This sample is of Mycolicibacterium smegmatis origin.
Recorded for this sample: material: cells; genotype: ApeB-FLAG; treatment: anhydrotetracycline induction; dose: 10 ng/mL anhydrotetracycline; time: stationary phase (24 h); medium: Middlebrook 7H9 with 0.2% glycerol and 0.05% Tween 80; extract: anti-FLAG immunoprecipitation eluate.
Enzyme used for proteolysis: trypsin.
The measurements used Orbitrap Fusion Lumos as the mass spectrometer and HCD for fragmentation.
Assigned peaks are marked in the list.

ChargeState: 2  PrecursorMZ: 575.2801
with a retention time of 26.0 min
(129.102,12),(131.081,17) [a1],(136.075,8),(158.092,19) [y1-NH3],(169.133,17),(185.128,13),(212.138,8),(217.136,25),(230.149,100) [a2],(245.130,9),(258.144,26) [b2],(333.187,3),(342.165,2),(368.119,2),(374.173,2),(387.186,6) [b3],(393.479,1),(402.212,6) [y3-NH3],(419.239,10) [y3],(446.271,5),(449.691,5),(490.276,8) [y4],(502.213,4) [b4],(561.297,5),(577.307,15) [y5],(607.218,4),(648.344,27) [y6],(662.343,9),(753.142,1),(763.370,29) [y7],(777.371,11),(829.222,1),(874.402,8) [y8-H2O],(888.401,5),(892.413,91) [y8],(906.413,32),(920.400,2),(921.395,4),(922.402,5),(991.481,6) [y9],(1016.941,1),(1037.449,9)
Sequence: (cam)-TVEDASAPFR
Posterior probability: 80%
Precursor neutral mass: 1148.546 Da